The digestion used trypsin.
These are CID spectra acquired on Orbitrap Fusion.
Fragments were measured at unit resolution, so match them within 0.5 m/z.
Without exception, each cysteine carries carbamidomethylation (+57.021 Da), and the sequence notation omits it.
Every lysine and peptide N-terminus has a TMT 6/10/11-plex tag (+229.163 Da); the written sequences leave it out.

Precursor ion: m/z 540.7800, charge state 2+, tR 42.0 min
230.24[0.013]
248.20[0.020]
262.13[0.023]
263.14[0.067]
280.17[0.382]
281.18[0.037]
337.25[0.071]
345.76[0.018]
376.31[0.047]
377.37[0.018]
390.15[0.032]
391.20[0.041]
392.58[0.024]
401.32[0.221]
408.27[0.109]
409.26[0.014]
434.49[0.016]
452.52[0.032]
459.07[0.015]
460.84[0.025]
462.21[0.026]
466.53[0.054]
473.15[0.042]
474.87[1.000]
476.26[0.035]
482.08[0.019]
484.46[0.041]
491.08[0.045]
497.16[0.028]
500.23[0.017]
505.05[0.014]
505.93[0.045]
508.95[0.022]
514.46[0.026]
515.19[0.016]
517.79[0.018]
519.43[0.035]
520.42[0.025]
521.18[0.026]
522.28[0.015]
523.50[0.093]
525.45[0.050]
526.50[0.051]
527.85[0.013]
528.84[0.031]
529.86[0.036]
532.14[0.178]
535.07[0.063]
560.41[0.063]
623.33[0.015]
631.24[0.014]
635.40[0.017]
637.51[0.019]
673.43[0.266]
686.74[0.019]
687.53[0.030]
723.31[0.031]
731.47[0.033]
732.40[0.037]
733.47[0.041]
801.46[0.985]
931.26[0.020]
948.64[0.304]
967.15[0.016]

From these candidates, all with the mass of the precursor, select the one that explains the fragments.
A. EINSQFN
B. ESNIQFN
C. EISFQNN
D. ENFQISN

B - ESNIQFN. The number of matched b and y ions is 5 for A, 8 for B, 2 for C and 3 for D.

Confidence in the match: near certain, 99%
Annotation:
- y2-18, 262.13
- y2-17, 263.14
- y2, 280.17
- y3-18, 390.15
- y3-17, 391.20
- y3, 408.27
- y3 13C, 409.26
- prec-18^2, 532.14
- b3, 560.41
- b4, 673.43
- b5, 801.46
- b6, 948.64